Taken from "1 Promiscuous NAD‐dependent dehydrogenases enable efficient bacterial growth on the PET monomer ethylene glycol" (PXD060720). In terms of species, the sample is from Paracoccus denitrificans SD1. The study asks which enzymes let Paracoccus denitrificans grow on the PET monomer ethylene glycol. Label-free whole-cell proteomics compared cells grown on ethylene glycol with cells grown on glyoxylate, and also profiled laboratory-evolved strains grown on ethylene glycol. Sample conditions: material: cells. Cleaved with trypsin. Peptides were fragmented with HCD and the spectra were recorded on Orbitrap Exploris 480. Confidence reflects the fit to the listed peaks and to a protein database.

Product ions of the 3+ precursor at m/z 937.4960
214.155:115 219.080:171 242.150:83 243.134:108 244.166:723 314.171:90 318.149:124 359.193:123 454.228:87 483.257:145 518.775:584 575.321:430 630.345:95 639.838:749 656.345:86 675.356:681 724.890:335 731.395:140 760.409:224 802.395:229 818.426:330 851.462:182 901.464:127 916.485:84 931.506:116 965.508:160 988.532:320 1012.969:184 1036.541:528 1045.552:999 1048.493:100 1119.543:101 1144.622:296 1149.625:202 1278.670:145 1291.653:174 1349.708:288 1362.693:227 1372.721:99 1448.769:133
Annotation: y2 +PK (244.166), y3 +D (359.193), y6 +SLA (630.345), y7 +T (731.395), y8 +S (818.426), y9 +L (931.506), y10 +G (988.532), y11 +G (1045.552), y12 +V (1144.622), y13 +M[+15.9949] (1291.653), y14 +A (1362.693), b8 (851.462), b9 +N (965.508), b10 +A (1036.541), b11 +I (1149.625), b12 +E (1278.670), b13 +A (1349.708), b14 +V (1448.769), int. QI-CO (214.155), int. AM[+15.9949] (219.080), int. QI (242.150), int. IE (243.134), int. AIE (314.171), int. VAM[+15.9949] (318.149)
Best match: VPLGNEQINAIEAVAM[+15.9949]VGGLSTSLADPK
Confidence: favoured
Competing matches: PVLGNEQINAIEAVAM[+15.9949]VGGLSTSLADPK (outside chance)
Two adjacent residues could be the other way round.
Precursor neutral mass: 2809.466 Da